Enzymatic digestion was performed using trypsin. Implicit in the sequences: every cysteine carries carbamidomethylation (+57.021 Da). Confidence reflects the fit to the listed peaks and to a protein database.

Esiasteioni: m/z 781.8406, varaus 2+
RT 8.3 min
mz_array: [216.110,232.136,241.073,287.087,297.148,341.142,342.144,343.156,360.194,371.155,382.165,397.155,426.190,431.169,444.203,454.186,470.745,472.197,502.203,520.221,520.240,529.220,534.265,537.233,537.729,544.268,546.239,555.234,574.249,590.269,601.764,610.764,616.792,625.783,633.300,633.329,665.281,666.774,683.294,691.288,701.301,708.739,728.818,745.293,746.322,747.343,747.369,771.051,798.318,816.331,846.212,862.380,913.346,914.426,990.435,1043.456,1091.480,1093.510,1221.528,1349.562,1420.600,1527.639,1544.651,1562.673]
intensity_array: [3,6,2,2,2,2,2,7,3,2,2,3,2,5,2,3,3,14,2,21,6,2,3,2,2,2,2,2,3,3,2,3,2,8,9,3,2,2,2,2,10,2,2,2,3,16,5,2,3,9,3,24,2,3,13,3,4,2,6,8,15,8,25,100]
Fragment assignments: y2 +GR = 232.136; y3 +Q = 360.194; y4 +C = 520.221; y5 +L = 633.300; y6 +N = 747.343; y7 +D = 862.380; y8 +Q = 990.435; y9 +T = 1091.480; y9(2+) = 546.239; y10(2+) +E = 610.764; y11 +E = 1349.562; y12 +A = 1420.600; y13(2+) +A = 746.322; b4 = 343.156; b5 +E = 472.197; b7 +TQ = 701.301; b8 +D = 816.331; b10 +NL = 1043.456; y9-H2O(2+) = 537.233; y9-NH3(2+) = 537.729; y10-H2O(2+) = 601.764; y11-NH3(2+) = 666.774; b5-H2O = 454.186; b6-H2O = 555.234; b7-H2O = 683.294; b8-H2O = 798.318; b9-NH3 = 913.346; a5 = 444.203; precursor = 1562.673
Matches:
  AAAEETQDNLCQGR 0.99
PTMs: only the fixed ones | Chemical formula: C60H99N21O26S | Calculated mass: 1561.6791 Da | Error: -8.0 ppm | Explained intensity: 70% | Bond coverage: 12 of 13 | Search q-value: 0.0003